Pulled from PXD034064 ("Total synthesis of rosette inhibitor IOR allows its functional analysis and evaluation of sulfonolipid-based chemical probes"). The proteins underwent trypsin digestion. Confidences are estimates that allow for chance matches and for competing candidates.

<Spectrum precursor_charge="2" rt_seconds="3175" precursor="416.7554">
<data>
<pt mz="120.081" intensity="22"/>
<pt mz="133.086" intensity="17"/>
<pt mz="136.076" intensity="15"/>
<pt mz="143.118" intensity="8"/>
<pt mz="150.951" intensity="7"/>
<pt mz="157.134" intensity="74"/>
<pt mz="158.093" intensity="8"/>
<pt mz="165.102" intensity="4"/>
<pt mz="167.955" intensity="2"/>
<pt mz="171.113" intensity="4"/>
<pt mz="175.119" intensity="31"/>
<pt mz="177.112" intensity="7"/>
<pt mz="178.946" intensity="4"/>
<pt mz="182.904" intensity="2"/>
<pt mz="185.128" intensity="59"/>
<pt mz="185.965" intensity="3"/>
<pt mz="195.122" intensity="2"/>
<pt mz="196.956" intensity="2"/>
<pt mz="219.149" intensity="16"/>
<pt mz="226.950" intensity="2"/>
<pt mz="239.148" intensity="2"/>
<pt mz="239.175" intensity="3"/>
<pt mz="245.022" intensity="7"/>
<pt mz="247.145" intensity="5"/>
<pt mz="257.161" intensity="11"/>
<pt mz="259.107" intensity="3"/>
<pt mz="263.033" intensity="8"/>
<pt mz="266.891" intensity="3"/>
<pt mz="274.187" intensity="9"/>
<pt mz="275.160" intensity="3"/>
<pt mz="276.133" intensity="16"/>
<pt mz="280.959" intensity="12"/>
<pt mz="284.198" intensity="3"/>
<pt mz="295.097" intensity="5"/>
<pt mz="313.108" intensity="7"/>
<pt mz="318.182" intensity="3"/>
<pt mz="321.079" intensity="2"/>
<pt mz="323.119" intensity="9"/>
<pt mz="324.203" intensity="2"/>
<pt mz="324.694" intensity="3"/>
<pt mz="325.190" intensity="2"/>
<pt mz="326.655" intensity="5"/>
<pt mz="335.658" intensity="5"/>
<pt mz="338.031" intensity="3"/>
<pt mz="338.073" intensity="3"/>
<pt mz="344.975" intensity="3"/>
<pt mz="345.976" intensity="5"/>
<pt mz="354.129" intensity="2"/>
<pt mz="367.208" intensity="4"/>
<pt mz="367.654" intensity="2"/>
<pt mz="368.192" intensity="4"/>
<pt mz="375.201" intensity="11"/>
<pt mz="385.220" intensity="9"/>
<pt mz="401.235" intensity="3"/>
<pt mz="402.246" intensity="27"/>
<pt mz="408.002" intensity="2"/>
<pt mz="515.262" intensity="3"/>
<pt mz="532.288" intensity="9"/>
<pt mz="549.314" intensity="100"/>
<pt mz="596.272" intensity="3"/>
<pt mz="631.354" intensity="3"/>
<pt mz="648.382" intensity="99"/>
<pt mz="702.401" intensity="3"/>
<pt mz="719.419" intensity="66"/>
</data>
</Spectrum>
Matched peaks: {"y1": 175.119, "y2": 274.187, "y3": 402.246, "y4": 549.314, "y4++": 275.160, "y5": 648.382, "y5++": 324.694, "y6": 719.419, "b2": 185.128, "b3": 284.198, "y1-NH3": 158.093, "y2-NH3": 257.161, "y3-NH3": 385.220, "y4-NH3": 532.288, "y5-NH3": 631.354, "a2": 157.134, "int. AV-CO": 143.118, "int. AV": 171.113, "int. VF-CO": 219.149, "int. VF": 247.145, "int. FQ": 276.133, "int. AVF": 318.182, "int. VFQ": 375.201, "imm(F)": 120.081}
First choice: LAVFQVR
ID confidence: firm
Theoretical neutral mass: 831.4967 Da
Precursor mass error: -0.5 ppm
Share of listed intensity explained: 76%
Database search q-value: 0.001
Residues whose order the peaks leave open: none